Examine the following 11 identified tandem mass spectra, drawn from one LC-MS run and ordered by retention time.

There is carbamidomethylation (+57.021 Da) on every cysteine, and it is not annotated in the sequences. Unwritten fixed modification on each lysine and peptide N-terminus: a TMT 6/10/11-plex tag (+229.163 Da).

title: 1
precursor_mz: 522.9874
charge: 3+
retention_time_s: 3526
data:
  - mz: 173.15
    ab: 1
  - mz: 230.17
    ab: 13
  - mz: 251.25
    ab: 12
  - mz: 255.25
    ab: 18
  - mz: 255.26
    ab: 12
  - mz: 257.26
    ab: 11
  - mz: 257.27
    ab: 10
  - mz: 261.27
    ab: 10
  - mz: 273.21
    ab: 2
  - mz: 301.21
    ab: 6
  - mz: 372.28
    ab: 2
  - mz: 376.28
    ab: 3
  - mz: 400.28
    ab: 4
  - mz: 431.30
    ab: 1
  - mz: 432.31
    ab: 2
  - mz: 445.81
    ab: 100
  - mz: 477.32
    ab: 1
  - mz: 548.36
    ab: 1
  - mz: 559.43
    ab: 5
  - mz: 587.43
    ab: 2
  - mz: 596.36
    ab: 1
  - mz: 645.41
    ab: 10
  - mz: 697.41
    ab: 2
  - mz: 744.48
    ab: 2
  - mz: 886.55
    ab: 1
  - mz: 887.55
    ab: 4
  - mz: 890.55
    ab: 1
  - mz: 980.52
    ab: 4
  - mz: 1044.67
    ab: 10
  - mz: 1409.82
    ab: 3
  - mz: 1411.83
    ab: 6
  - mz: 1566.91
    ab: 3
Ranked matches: {"KPGETGYK": "fairly confident, 90%"}
Peak annotations:
whole tag	230.17
y1	376.28
a1	559.43
b1	587.43
y3	596.36
y4	697.41
y7	980.52

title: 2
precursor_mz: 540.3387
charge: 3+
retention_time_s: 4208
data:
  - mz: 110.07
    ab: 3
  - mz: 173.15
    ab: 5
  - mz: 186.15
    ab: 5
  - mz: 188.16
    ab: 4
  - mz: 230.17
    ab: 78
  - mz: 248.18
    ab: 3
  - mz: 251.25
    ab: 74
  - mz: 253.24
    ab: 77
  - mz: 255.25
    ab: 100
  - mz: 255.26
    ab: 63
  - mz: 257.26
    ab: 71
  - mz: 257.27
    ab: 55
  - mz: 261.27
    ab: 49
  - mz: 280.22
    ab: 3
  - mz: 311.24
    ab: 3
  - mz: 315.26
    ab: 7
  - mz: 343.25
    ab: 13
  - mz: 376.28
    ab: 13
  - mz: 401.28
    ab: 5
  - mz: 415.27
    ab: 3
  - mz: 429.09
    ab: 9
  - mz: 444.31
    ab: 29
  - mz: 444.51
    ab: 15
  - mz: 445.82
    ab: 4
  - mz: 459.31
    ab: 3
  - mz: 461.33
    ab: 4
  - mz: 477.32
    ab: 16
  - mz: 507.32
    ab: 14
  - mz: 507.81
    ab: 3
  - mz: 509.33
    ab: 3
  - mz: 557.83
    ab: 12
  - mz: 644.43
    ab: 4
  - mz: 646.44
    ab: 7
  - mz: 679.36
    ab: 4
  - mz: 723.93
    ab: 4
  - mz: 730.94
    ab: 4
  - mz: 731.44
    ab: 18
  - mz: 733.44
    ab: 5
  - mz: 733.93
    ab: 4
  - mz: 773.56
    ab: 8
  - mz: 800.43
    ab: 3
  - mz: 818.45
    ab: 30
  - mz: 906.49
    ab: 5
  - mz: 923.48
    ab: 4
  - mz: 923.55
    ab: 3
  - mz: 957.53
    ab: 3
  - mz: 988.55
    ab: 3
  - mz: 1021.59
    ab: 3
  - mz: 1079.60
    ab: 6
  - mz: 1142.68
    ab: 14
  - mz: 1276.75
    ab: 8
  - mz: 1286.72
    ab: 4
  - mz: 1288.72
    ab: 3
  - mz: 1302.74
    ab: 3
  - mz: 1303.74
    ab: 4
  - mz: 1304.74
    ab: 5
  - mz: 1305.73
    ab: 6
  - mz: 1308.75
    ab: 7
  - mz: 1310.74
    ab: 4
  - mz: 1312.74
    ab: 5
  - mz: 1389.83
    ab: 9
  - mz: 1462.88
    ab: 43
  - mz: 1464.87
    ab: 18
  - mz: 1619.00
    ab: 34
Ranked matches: {"LTKPEDTK": "fairly confident, 90%"}
Peak annotations:
whole tag	230.17
a1	315.26
b1	343.25
y1	376.28
b3++	401.28
y2-H2O	459.31
y2	477.32
a3	773.56
y5-H2O	800.43
y5	818.45
b6	1142.68
y7	1276.75
precursor	1619.00

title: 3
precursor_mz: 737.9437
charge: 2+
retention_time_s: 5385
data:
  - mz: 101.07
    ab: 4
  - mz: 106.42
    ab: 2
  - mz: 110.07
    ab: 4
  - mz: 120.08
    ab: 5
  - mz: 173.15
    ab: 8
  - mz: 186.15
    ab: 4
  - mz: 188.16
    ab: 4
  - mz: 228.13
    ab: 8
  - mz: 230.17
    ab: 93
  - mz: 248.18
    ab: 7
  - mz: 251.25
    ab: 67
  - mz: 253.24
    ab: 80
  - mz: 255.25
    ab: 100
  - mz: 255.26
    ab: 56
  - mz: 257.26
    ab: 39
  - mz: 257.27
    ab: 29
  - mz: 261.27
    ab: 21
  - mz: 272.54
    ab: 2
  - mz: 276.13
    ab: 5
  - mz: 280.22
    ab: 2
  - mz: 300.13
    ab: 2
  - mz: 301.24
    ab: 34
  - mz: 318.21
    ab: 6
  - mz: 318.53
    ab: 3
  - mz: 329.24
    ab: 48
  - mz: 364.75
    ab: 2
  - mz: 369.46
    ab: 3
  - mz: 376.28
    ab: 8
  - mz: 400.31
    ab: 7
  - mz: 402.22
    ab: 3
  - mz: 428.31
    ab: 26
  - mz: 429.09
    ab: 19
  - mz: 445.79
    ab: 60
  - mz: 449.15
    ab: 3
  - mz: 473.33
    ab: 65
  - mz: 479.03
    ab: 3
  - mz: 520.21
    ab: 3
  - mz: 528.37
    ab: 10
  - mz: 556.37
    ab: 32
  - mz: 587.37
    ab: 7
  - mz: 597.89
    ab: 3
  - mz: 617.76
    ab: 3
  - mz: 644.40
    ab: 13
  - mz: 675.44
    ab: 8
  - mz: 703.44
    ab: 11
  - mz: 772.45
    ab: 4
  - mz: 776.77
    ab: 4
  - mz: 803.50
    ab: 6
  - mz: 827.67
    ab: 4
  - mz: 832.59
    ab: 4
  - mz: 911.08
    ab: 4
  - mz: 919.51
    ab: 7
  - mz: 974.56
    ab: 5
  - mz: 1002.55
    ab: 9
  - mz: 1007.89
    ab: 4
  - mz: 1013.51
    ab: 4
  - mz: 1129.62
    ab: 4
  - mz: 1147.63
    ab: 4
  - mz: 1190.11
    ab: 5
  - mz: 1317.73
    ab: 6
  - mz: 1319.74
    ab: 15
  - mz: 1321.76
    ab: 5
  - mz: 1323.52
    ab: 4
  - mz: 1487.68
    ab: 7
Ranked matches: {"VVQFQGNPK": "confident, 99%"}
Peak annotations:
immonium Q	101.07
immonium F	120.08
whole tag	230.17
internal QGN	300.13
a1	301.24
b1	329.24
y1	376.28
a2	400.31
b2	428.31
y2	473.33
a3	528.37
b3	556.37
y3	587.37
y4	644.40
a4	675.44
b4	703.44
y5	772.45
y6	919.51
b7	1002.55
y8-NH3	1129.62

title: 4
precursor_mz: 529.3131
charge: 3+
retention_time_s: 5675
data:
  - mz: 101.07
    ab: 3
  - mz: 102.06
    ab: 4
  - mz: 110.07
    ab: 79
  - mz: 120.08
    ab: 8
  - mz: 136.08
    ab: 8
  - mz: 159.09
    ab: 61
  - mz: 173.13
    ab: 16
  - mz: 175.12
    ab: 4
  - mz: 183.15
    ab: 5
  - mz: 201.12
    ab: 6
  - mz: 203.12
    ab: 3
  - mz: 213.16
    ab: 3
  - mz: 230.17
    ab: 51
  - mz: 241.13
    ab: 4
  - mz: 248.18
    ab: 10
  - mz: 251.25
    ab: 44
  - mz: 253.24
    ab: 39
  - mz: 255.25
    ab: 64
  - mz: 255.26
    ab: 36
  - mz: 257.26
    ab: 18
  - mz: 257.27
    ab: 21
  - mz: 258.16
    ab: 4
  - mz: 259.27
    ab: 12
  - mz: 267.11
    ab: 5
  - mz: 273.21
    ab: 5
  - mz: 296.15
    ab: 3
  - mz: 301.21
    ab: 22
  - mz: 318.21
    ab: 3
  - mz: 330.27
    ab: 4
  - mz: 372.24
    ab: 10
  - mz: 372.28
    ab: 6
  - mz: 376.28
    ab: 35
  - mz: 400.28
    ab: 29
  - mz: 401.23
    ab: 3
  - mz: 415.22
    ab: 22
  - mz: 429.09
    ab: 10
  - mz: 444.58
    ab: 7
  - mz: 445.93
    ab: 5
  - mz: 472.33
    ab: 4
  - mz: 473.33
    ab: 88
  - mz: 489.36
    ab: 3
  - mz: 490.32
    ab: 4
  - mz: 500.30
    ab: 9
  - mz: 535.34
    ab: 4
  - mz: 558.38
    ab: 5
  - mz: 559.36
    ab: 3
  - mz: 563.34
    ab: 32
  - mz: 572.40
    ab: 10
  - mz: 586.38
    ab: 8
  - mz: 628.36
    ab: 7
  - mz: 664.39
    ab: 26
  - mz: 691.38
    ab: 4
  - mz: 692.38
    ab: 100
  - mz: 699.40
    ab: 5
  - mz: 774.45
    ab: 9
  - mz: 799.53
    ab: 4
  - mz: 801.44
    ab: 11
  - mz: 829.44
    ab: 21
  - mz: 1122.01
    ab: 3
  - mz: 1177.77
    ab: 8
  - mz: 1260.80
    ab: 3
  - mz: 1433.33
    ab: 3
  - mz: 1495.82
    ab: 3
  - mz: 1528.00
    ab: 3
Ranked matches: {"AAQQAISQVVVSR": "fairly confident, 90%"}
Peak annotations:
immonium Q	101.07
y1	175.12
whole tag	230.17
a1	273.21
b1	301.21
b2	372.24
b3	500.30
y5	559.36
b4	628.36
b5	699.40
y7	774.45

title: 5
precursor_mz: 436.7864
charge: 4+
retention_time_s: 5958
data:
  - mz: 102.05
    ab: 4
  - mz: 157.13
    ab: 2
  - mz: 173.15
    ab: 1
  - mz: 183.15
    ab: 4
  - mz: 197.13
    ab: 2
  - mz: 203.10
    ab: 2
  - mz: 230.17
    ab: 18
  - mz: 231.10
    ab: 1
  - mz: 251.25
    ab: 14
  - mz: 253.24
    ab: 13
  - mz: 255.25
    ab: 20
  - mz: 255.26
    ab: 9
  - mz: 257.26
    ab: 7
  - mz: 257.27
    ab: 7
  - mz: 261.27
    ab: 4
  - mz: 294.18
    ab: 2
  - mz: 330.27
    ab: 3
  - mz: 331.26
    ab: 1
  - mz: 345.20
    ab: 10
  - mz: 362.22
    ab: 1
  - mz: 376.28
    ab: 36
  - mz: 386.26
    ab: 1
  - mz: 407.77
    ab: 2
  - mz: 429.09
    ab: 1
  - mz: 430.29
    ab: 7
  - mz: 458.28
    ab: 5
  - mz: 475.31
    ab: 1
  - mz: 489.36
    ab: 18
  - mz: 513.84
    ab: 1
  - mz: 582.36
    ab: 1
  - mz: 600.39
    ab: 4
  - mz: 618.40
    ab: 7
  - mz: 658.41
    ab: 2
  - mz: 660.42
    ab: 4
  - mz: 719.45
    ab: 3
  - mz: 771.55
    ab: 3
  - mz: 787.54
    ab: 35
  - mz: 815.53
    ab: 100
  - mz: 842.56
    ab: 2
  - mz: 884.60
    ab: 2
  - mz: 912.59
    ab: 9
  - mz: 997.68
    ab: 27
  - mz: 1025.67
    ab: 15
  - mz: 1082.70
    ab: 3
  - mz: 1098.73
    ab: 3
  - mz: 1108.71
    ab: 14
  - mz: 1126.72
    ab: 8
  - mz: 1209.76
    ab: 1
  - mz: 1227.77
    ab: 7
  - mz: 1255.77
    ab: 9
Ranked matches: {"DIKPITEIK": "confident, 99%"}
Peak annotations:
immonium E	102.05
internal TE-CO	203.10
whole tag	230.17
internal TE	231.10
b1	345.20
y1	376.28
a2	430.29
b2	458.28
y2	489.36
y3-H2O	600.39
y3	618.40
y4	719.45
a3	787.54
b3	815.53
a4	884.60
b4	912.59
a5	997.68
b5	1025.67
a6	1098.73
b6-H2O	1108.71
b6	1126.72
a7	1227.77
b7	1255.77

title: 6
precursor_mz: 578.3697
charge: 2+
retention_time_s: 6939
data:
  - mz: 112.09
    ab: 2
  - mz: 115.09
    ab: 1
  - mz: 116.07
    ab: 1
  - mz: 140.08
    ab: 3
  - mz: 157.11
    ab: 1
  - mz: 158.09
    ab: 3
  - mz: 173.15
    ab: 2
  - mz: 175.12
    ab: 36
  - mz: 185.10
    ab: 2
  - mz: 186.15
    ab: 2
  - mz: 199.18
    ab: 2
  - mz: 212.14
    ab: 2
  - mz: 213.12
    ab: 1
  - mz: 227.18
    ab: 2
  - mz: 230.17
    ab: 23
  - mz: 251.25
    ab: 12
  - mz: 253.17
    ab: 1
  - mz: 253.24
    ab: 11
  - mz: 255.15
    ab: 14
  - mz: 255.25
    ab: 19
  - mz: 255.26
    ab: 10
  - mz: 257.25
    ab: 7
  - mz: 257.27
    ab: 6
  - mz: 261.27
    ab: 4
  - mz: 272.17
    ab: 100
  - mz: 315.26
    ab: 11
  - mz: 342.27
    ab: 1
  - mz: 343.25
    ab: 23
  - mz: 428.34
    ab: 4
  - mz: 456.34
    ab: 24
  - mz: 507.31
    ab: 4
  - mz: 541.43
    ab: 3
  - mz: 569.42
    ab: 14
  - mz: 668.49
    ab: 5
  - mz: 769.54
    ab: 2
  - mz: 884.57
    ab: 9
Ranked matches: {"LLIVTDPR": "confident, 99%"}
Peak annotations:
immonium R-NH3	112.09
y1-H2O	157.11
y1-NH3	158.09
y1	175.12
internal LI-CO	199.18
internal LI	227.18
whole tag	230.17
y2-NH3	255.15
y2	272.17
a1	315.26
b1	343.25
a2	428.34
b2	456.34
a3	541.43
b3	569.42
b4	668.49
b5	769.54
b6	884.57

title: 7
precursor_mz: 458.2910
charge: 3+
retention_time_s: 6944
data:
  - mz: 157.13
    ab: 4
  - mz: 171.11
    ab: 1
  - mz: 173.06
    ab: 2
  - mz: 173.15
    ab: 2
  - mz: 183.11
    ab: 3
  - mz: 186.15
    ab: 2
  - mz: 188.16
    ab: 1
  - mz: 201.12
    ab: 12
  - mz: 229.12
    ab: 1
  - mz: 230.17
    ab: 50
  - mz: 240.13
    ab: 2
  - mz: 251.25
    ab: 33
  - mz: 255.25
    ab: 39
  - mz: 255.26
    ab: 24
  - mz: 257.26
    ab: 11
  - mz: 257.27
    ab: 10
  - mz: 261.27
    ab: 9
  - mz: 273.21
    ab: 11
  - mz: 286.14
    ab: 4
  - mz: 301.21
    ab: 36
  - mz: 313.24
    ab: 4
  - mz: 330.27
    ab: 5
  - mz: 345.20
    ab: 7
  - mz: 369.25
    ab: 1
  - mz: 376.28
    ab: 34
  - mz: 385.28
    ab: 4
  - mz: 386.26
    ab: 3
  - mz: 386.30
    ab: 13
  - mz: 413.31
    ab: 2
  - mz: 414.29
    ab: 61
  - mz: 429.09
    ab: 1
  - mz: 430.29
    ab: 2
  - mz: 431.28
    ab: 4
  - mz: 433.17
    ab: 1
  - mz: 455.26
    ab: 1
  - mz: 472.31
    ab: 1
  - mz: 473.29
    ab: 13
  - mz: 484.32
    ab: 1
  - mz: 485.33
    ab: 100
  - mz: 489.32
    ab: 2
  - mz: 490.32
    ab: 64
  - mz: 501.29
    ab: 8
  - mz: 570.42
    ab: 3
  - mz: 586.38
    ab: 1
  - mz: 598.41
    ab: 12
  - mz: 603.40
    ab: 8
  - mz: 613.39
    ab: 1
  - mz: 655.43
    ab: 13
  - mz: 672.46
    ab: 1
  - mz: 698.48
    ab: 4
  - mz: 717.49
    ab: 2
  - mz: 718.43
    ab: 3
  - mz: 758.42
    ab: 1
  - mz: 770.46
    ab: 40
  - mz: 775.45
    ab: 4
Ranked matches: {"ALALGDLNK": "confident, 99%"}
Peak annotations:
internal LG	171.11
internal GD	173.06
internal DL-CO	201.12
internal DL	229.12
whole tag	230.17
a1	273.21
internal LGD	286.14
b1	301.21
y1	376.28
a2	386.30
b2	414.29
y2-H2O	472.31
y2-NH3	473.29
b3	485.33
y2	490.32
a4	570.42
y3-NH3	586.38
b4	598.41
y3	603.40
b5	655.43
y4	718.43
y5-NH3	758.42
b6	770.46
y5	775.45

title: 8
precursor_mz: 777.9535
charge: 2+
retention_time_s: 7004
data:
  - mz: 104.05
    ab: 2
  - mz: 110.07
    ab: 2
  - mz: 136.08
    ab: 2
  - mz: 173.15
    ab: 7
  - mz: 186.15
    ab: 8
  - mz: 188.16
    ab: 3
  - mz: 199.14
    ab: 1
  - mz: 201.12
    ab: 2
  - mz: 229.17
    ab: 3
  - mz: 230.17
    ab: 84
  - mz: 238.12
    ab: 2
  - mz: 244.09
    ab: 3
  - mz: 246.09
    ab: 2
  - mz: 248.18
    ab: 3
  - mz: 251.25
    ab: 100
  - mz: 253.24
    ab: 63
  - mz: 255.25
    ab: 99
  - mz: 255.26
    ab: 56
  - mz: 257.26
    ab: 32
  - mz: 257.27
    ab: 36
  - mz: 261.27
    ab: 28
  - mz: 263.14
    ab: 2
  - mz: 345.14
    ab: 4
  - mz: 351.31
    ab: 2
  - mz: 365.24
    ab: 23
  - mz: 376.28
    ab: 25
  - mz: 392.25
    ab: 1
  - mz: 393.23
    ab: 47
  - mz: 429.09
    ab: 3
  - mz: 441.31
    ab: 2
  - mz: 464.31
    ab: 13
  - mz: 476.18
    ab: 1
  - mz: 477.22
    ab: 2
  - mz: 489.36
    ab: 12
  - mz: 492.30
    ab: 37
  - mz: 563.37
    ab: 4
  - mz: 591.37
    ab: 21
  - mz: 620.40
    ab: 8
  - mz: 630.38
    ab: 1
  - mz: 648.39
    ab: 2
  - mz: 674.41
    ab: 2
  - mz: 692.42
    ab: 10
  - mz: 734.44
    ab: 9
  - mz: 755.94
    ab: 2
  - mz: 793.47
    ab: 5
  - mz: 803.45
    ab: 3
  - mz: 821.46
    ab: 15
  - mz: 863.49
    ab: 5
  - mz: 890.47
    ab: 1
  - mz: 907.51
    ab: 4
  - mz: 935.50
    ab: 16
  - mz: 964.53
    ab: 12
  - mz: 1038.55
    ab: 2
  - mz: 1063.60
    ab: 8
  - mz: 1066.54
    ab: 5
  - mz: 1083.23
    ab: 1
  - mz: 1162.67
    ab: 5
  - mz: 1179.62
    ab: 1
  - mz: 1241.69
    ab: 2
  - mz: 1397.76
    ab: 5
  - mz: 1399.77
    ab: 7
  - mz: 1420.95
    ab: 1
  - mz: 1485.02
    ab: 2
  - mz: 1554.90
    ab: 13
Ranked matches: {"YVVTENMLK": "confident, 99%"}
Peak annotations:
immonium M	104.05
immonium Y	136.08
whole tag	230.17
internal TEN	345.14
a1	365.24
y1	376.28
b1	393.23
a2	464.31
internal TENM	476.18
y2	489.36
b2	492.30
a3	563.37
b3	591.37
y3	620.40
b4-H2O	674.41
b4	692.42
y4	734.44
a5	793.47
b5-H2O	803.45
b5	821.46
y5	863.49
a6	907.51
b6	935.50
y6	964.53
a7	1038.55
y7	1063.60
b7	1066.54
y8	1162.67
b8	1179.62
precursor	1554.90

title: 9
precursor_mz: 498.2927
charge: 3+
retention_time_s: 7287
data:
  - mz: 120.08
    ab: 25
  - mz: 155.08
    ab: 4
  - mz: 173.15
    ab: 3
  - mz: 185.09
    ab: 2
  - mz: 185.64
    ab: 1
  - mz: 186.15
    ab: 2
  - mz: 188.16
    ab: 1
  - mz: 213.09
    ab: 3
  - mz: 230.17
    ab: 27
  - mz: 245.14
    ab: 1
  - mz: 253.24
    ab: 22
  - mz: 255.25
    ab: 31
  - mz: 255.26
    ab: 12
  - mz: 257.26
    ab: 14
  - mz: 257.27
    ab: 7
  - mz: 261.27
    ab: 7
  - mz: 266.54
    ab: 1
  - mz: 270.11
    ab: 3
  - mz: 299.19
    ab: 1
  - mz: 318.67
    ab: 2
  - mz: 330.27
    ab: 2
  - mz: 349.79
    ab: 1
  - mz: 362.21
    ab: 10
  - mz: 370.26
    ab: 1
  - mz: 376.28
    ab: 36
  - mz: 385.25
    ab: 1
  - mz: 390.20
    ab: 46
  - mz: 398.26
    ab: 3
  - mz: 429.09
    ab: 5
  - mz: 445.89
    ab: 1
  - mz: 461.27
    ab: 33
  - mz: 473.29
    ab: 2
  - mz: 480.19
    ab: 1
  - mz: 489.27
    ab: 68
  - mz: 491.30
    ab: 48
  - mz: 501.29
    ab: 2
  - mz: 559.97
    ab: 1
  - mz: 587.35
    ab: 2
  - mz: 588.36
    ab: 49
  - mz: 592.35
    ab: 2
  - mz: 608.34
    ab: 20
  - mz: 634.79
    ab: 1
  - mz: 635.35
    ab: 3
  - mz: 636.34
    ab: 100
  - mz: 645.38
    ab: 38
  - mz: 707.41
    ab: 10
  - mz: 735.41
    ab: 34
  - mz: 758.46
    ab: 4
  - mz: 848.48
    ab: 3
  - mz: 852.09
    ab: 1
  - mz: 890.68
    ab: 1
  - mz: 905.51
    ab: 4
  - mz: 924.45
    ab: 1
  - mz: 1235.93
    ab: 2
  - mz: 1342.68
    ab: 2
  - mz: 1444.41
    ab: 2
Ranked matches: {"CVFVIGPDK": "confident, 99%"}
Peak annotations:
immonium F	120.08
internal GP	155.08
internal PD-CO	185.09
internal PD	213.09
whole tag	230.17
internal GPD	270.11
a1	362.21
y1	376.28
b1	390.20
a2	461.27
y2-H2O	473.29
b2	489.27
y2	491.30
y3	588.36
a3	608.34
b3	636.34
y4	645.38
a4	707.41
b4	735.41
y5	758.46
b5	848.48
b6	905.51

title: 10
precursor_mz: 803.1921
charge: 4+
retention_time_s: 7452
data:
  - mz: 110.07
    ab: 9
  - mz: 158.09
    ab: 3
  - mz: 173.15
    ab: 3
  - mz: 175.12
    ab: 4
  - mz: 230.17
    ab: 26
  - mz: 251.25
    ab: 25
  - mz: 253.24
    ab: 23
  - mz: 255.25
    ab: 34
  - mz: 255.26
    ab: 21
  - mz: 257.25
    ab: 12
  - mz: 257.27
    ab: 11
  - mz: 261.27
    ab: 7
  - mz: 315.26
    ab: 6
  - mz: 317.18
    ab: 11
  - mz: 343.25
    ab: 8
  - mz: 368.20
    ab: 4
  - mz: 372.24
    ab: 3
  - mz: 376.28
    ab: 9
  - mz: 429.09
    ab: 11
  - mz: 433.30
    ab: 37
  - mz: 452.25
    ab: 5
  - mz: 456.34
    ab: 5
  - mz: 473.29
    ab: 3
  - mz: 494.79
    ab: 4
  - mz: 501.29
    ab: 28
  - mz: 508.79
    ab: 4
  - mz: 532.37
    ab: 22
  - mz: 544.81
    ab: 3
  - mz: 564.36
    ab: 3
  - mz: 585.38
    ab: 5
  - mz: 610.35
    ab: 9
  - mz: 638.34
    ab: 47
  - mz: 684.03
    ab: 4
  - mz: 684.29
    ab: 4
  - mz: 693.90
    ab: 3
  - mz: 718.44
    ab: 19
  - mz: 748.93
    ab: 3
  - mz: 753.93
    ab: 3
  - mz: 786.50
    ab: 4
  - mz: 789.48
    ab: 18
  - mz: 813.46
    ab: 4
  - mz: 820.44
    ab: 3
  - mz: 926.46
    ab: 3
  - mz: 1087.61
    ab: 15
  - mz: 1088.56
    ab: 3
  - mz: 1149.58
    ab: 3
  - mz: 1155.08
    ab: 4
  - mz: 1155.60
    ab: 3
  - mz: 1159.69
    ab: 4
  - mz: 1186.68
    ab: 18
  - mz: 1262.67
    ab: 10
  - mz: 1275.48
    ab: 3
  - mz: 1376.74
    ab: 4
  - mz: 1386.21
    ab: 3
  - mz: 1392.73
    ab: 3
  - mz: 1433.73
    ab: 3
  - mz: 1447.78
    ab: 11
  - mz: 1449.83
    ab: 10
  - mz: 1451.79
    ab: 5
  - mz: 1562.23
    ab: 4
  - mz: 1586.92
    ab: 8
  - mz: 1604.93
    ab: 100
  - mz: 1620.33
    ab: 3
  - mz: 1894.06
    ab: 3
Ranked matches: {"AAEHPPALAVLSHTPDGATQNIAWVGK": "confident, 99%"}
Peak annotations:
immonium H	110.07
whole tag	230.17
b5++	368.20
b2	372.24
y1	376.28
y2	433.30
b7++	452.25
a3	473.29
b3	501.29
b8++	508.79
y3	532.37
a4	610.35
b4	638.34
b12++	693.90
y4	718.44
y5	789.48
b9	1087.61
b10	1186.68

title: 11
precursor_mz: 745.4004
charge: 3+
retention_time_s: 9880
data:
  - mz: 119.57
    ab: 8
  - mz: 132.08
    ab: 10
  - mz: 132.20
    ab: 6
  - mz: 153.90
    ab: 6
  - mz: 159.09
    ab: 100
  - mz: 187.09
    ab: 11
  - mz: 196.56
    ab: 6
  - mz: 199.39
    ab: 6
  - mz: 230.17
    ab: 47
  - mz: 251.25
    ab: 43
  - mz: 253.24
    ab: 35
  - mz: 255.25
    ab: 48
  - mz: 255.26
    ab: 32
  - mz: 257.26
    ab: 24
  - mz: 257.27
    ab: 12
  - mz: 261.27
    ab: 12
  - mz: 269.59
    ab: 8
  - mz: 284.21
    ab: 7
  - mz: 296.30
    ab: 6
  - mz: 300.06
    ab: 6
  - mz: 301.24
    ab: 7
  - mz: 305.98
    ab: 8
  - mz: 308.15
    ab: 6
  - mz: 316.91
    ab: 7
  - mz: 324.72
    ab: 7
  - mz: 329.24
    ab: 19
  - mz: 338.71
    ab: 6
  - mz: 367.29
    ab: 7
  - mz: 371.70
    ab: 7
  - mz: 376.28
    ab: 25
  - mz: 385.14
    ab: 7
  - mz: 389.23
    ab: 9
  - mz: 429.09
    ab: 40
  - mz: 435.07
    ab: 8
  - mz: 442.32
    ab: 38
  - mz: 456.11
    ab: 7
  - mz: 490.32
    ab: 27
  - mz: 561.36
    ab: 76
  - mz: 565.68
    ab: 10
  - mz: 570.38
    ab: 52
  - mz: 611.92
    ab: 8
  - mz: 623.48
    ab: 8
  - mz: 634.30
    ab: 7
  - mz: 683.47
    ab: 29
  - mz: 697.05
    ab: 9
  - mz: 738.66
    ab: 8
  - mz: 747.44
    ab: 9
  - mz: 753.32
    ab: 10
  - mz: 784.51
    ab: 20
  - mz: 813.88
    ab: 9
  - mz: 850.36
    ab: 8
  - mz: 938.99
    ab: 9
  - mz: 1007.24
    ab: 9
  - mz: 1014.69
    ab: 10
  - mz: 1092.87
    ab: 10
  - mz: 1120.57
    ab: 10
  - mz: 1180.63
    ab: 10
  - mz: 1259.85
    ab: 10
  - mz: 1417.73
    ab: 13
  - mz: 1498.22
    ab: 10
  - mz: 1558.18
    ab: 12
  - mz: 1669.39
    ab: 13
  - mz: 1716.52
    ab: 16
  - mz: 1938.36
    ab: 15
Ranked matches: {"VLQLTSWDEDAWANK": "confident, 99%"}
Peak annotations:
immonium W	159.09
whole tag	230.17
a1	301.24
b1	329.24
y1	376.28
b2	442.32
y2	490.32
y3	561.36
b3	570.38
b4	683.47
y4	747.44
b5	784.51

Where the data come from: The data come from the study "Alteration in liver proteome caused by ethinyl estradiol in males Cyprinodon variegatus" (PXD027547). Source species: Cyprinodon variegatus. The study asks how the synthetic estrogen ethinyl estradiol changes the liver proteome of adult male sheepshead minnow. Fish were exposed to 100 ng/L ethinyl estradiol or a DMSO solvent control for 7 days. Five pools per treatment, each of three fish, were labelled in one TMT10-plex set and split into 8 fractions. Sample details: run type: fraction series; material: liver; sex: male; TMT mix: 5 ethinyl estradiol 100 ng/L pools and 5 solvent control (DMSO) pools; time: 7 days exposure. Proteins were digested with trypsin. Measured on LTQ Orbitrap Elite.